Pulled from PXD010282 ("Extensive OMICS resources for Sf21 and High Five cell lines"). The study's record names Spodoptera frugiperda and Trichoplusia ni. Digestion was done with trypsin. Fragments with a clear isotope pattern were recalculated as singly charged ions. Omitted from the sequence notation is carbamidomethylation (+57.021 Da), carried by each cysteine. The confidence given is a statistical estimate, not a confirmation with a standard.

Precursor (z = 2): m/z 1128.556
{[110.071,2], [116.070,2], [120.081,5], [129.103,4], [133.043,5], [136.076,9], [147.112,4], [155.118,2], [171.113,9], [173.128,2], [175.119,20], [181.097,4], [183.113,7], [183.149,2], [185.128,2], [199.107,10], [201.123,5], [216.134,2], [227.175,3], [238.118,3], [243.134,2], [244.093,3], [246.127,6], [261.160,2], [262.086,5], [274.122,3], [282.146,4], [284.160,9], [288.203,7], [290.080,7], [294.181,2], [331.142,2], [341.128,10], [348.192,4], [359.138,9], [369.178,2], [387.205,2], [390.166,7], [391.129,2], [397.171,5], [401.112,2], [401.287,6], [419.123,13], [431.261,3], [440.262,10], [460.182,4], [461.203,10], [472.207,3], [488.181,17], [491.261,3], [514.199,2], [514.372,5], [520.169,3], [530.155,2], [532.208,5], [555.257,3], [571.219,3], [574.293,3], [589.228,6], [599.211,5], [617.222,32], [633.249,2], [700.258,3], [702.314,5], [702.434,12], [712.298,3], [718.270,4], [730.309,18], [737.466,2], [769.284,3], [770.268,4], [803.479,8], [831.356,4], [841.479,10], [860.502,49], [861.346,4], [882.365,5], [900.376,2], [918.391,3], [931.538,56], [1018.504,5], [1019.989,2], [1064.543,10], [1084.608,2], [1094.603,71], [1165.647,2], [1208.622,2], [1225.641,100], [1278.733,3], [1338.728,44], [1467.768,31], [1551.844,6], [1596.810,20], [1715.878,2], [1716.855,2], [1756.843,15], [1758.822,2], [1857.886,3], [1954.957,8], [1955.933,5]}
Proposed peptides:
1) ISTPTCEEIMYAGTGMLLLR (confidence 0.99)
Modified residues: only the fixed ones
Elemental formula: C97H162N24O31S3
Monoisotopic mass: 2255.1000 Da
Bond coverage: 17 of 19
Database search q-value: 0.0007
Neutral mass: 2255.097 Da
Order not fixed by the main ion series: I1-S2, G15-M16
Identified fragments: 1225.641 = y11, 1094.603 = y10, 931.538 = y9, 860.502 = y8, 1338.728 = y12, 617.222 = int(PTCEE), 1467.768 = y13, 1596.810 = y14, 175.119 = y1, 730.309 = int(PTCEEI), 488.181 = int(PTCE), 1756.843 = y15, 419.123 = int(CEE), 702.434 = y6, 341.128 = int(PTC-H2O), 199.107 = int(TP), 359.138 = int(PTC), 136.076 = Imm-Y, 171.113 = int(TP-CO), 284.160 = b3-H2O, 803.479 = y7, 1954.957 = y17, 290.080 = int(CE), 183.113 = b2-H2O, 288.203 = y2, 401.287 = y3, 133.043 = Imm-C(cam), 514.372 = y4, 262.086 = int(TC), 532.208 = int(CEEI), 201.123 = b2, 181.097 = int(TP-H2O), 1857.886 = y16, 918.391 = b8, 227.175 = int(LL), 520.169 = int(TCEE), 401.112 = int(CEE-H2O), 173.128 = a2, 900.376 = b8-H2O, 1019.989 = y18-NH3^2+, 243.134 = int(EI), 1208.622 = y11-NH3, 391.129 = int(TCE)